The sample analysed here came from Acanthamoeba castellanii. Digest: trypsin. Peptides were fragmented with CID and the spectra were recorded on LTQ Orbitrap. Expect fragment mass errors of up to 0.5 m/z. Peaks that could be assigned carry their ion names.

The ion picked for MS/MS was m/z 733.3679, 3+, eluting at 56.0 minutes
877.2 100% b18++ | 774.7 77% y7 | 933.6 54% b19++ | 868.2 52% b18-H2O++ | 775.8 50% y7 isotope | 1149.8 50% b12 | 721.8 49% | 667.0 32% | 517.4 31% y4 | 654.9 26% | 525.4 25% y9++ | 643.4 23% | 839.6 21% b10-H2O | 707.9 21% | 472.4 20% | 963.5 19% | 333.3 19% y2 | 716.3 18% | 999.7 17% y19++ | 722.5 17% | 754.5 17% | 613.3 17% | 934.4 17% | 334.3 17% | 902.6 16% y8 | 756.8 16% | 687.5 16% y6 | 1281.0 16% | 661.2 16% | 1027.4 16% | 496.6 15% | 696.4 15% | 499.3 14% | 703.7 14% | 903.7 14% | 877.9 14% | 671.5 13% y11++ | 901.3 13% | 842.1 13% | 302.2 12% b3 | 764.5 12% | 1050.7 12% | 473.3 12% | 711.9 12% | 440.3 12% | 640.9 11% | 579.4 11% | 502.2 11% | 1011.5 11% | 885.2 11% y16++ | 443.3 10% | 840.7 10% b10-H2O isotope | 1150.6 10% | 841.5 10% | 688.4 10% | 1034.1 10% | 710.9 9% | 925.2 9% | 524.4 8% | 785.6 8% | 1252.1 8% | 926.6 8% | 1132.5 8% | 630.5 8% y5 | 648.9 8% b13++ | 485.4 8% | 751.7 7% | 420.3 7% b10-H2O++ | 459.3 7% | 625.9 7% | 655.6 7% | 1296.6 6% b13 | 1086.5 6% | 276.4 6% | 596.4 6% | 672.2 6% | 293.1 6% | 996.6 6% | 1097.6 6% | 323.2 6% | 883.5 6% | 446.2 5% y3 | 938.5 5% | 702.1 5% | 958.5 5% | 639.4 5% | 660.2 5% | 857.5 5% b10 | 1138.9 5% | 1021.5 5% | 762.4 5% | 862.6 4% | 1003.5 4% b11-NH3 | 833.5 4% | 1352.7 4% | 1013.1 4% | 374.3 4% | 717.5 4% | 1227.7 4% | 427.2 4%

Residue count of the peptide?
Its length is 21 residues.

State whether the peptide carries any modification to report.
No modification to report.

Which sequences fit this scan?
SLTGAGNANAYEFQSGLAIWK 99%